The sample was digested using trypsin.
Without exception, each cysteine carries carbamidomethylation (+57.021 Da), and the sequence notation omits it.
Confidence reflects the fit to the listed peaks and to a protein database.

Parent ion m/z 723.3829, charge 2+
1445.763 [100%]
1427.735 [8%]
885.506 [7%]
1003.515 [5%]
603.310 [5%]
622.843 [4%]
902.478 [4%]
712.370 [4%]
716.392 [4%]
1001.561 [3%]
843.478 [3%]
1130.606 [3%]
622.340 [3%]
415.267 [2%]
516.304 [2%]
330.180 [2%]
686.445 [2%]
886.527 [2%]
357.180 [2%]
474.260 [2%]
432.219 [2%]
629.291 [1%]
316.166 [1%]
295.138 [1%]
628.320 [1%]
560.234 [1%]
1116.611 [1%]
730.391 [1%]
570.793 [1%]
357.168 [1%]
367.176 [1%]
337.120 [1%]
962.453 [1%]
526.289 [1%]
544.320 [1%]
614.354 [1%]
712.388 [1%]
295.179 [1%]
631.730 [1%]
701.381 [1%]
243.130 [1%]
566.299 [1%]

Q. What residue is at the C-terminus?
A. K (lysine).

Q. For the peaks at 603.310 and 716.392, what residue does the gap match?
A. Delta = 113.082; match: leucine or isoleucine (L/I) (residue mass 113.084).

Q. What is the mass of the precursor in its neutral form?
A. 1444.751 Da. Working: subtract the proton mass 1.00728 from the m/z, then multiply by 2.

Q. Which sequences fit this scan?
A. SKNITWLENNVK (confidence 99%)

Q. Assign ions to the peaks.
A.
330.180: b3
357.180: b6-NH3²⁺
474.260: y4
603.310: y5
712.370: b6-H2O
716.392: y6
730.391: b6
843.478: b7
902.478: y7
1003.515: y8
1116.611: y9

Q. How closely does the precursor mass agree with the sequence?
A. From the calculated m/z, 723.3910, an error of -11.2 ppm follows.

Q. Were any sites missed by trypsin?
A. 1, located after K2.